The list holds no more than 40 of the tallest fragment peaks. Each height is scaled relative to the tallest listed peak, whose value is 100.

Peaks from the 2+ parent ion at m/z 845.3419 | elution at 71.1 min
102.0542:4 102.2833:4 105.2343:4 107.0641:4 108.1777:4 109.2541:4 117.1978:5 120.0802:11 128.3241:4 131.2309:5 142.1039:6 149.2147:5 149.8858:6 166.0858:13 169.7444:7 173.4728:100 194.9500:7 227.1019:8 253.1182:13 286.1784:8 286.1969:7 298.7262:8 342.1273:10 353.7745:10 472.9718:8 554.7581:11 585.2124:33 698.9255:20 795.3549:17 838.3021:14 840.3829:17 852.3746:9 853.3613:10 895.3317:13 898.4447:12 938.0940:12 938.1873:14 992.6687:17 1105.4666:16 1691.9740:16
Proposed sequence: NPEDEPLGPEDEDSF [strong, 90%]
Modified residues: none
Formula: C71H100N16O32
Precursor mass error: +0.2 ppm
Matched intensity: 31%
Bond coverage: 5 of 14
Neutral mass: 1688.669 Da
Ion assignments:
102.0542 4 imm. E
102.2833 4 n/a
105.2343 4 n/a
107.0641 4 n/a
108.1777 4 n/a
109.2541 4 n/a
117.1978 5 n/a
120.0802 11 imm. F
128.3241 4 n/a
131.2309 5 n/a
142.1039 6 n/a
149.2147 5 n/a
149.8858 6 n/a
166.0858 13 y1
169.7444 7 n/a
173.4728 100 n/a
194.9500 7 n/a
227.1019 8 n/a
253.1182 13 y2
286.1784 8 n/a
286.1969 7 n/a
298.7262 8 n/a
342.1273 10 internal-PED
353.7745 10 n/a
472.9718 8 n/a
554.7581 11 n/a
585.2124 33 b5
698.9255 20 n/a
795.3549 17 b7
838.3021 14 y7
840.3829 17 n/a
852.3746 9 b8
853.3613 10 n/a
895.3317 13 y8
898.4447 12 n/a
938.0940 12 n/a
938.1873 14 n/a
992.6687 17 n/a
1105.4666 16 y10
1691.9740 16 n/a

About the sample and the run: This one is from Homo sapiens. Sample conditions: material: B lymphoblastoid cells (EBV-transformed), HLA-DQ8 immunopurified peptides; extract: anti-HLA-DQ immunoaffinity, acid elution. Peptides analyzed as is, no protease digest. Mass spectrometer: Orbitrap Fusion.